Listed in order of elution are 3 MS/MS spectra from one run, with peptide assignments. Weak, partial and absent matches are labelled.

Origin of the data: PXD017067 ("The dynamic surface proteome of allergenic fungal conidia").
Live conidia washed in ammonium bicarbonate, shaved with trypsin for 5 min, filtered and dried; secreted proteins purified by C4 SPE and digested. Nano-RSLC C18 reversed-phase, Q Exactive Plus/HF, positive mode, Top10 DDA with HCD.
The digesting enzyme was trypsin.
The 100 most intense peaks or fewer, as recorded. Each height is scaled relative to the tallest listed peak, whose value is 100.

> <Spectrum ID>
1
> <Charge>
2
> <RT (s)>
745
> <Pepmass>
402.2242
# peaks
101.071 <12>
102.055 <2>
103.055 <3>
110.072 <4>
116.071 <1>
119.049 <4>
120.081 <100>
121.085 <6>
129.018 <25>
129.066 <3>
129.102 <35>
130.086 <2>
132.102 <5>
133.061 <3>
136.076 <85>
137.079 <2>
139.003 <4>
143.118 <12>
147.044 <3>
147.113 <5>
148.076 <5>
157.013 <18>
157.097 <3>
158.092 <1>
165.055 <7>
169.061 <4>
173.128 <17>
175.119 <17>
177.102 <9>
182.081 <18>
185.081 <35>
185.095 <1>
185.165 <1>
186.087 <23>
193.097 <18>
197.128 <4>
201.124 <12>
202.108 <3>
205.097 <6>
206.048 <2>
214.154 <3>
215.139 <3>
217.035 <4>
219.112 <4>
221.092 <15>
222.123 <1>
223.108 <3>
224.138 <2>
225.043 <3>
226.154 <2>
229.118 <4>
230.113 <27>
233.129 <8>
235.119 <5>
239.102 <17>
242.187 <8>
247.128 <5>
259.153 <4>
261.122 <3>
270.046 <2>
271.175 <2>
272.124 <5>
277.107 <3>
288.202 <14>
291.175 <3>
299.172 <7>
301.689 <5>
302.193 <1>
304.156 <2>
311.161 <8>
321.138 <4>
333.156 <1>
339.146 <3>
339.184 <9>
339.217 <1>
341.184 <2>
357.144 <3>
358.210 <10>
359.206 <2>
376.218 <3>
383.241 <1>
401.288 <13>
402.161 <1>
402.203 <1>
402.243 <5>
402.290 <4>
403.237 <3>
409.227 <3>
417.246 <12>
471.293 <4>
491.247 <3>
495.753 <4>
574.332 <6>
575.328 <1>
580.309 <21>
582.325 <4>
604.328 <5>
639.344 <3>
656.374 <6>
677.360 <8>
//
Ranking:
* FGQIKPN - moderate
Annotation:
* 101.07 = imm(Q)
* 120.08 = imm(F)
* 121.09 = imm(F) M+1
* 133.06 = y1
* 177.10 = a2
* 205.10 = b2
* 230.11 = y2
* 299.17 = int. GQI
* 333.16 = b3
* 341.18 = y3-NH3
* 358.21 = y3
* 471.29 = y4
* 574.33 = b5
* 582.33 = y5-NH3
* 639.34 = y6-NH3
* 656.37 = y6

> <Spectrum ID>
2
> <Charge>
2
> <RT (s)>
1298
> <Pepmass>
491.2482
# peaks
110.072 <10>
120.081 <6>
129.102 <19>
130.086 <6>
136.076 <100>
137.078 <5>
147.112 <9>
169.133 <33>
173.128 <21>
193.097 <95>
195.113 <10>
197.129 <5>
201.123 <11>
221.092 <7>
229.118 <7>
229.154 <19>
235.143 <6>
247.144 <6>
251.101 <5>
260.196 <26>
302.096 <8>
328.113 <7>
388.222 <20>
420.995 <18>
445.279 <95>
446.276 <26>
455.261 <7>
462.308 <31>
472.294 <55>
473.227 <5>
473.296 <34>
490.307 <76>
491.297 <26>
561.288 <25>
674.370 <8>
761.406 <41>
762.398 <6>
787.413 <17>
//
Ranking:
* GYSLDGELK - very strong
Annotation:
* 129.10 = y1-H2O
* 130.09 = y1-NH3
* 136.08 = imm(Y)
* 137.08 = imm(Y) M+1
* 147.11 = y1
* 173.13 = int. SL-CO
* 193.10 = a2
* 201.12 = int. SL
* 221.09 = b2
* 229.12 = int. LD
* 251.10 = int. YS
* 260.20 = y2
* 302.10 = int. DGE
* 561.29 = y5
* 674.37 = y6
* 761.41 = y7

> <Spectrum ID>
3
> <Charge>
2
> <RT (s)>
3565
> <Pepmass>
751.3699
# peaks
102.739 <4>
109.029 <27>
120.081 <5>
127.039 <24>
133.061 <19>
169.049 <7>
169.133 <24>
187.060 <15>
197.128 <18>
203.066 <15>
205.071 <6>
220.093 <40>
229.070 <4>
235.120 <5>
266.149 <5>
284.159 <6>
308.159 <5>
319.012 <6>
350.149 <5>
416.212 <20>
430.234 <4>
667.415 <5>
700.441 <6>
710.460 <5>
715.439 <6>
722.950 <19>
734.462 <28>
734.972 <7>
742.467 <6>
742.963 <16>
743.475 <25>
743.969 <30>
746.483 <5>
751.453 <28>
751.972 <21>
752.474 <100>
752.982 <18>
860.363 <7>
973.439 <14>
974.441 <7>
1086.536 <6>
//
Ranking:
* YAFPHDELLPVSN - strong
Annotation:
* 120.08 = imm(F)
* 133.06 = y1
* 203.07 = y2-NH3
* 220.09 = y2
* 266.15 = int. PVS-H2O
* 284.16 = int. PVS
* 416.21 = y4
* 860.36 = b7
* 973.44 = b8
* 974.44 = b8 M+1
* 1086.54 = b9